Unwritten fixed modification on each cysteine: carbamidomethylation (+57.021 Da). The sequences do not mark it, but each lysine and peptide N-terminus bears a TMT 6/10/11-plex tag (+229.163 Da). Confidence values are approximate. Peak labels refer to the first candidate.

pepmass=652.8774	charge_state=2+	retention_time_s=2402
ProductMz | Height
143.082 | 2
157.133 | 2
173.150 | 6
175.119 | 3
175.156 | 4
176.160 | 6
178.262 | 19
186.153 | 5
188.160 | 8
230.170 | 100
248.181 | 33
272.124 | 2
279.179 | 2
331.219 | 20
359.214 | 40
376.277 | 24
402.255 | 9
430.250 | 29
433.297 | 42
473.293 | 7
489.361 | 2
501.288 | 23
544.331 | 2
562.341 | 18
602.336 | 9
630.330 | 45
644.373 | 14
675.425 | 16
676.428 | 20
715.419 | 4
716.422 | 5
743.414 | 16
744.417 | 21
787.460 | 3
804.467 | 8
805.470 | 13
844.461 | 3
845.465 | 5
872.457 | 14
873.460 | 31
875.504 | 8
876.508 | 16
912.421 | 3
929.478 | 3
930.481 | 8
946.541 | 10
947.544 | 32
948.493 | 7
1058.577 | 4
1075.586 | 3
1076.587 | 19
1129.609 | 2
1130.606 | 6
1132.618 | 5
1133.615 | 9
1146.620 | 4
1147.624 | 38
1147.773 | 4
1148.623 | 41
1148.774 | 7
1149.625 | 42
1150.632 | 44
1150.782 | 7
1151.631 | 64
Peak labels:
- y1, 376.277
- y2, 433.297
- y3, 562.341
- y4, 675.425
- y5, 804.467
- y6, 875.504
- y7, 946.541
- b1, 359.214
- b2, 430.250
- b3, 501.288
- b4, 630.330
- b5, 743.414
- b6, 872.457
- b7, 929.478
- y3-H2O, 544.331
- a1, 331.219
- a2, 402.255
- a3, 473.293
- a4, 602.336
- a5, 715.419
- a6, 844.461
- int(AAE), 272.124
- intact tag, 230.170
ID: EAAELEGK - 99%
Chemical formula: C51[13C]8H99N11[15N]2O19
Theoretical neutral mass: 1303.7389 Da
Share of listed intensity explained: 44%
From protein: Apoptotic chromatin condensation inducer in the nucleus (I79_013410, G3HRE2)
Position in protein: 114-121

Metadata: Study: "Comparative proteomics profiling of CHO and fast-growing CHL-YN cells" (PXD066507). Taxonomy: Cricetulus griseus. The sample: tmt channels: CHO-K1-IgG cells, CHL-YN-IgG cells, lung tissue (triplicates); fraction: 24. Enzymatic digestion was performed using trypsin. Peptides were fragmented with HCD and the spectra were recorded on Orbitrap Fusion Lumos.